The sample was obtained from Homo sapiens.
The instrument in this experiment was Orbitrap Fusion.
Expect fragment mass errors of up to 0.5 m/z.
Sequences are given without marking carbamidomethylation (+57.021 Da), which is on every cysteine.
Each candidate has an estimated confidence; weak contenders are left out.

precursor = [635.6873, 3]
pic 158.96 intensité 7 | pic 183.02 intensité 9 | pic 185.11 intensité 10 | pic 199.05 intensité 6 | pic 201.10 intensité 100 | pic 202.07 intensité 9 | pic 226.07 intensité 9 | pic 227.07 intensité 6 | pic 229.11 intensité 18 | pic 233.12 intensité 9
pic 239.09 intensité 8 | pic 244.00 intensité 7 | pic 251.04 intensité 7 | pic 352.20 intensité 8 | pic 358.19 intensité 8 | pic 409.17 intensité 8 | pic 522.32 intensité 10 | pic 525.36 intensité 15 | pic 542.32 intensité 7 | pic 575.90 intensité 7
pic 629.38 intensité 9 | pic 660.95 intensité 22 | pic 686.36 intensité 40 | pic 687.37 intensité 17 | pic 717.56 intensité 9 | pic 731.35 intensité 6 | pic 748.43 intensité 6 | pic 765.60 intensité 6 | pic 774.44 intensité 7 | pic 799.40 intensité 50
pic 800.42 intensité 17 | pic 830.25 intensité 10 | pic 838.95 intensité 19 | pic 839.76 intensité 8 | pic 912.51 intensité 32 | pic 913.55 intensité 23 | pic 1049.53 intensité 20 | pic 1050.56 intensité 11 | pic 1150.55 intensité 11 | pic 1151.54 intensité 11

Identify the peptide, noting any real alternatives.
DLENLGLTHLIGSPFLR[+10.0083] (0.99)

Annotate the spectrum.
185.11: y1, 201.10: a2, 229.11: b2, 358.19: b3, 525.36: y9++, 542.32: y4, 575.90: y10++, 629.38: y5, 660.95: y12++, 686.36: y6, 687.37: y6 13C, 717.56: y13++, 731.35: b14++, 765.60: y14-H2O++, 774.44: y14++, 799.40: y7, 800.42: y7 13C, 838.95: y15++, 912.51: y8, 913.55: y8 13C, 1049.53: y9, 1050.56: y9 13C, 1150.55: y10

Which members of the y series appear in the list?
y1, y4, y5, y6, y7, y8, y9, y10, y12, y13, y14 and y15.